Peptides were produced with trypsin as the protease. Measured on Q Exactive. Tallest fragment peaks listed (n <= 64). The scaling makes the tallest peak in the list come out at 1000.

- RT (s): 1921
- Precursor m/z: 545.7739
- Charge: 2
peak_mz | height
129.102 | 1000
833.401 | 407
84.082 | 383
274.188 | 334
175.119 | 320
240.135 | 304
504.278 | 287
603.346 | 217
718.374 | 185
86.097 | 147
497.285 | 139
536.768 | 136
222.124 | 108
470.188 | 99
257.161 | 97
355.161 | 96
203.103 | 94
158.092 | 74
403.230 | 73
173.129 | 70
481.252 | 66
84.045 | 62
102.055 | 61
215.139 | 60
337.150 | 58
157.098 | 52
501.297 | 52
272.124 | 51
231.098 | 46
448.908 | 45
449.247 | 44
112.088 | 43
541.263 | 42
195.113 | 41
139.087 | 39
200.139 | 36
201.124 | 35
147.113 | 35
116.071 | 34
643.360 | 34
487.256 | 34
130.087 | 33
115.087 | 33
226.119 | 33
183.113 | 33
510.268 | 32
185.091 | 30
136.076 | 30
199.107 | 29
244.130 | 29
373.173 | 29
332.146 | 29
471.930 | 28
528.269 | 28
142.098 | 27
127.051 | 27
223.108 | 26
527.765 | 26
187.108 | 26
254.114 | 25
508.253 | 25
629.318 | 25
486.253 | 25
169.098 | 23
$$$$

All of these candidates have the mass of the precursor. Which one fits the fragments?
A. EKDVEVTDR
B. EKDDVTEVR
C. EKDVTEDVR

Candidate B: EKDDVTEVR.

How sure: 99%
Fragment ions:
175.119,y1
274.188,y2
403.230,y3
504.278,y4
603.346,y5
718.374,y6
833.401,y7
481.252,y8^2
373.173,b3
158.092,y1-17
257.161,y2-17
487.256,y4-17
244.130,y4-17^2
240.135,b2-18
355.161,b3-18
470.188,b4-18
102.055,a1
536.768,parent-18^2
173.129,internal VT-28
183.113,internal VT-18
201.124,internal VT
203.103,internal TE-28
231.098,internal TE
84.045,imm(E-18)
84.082,imm(K-17)
112.088,imm(R-17)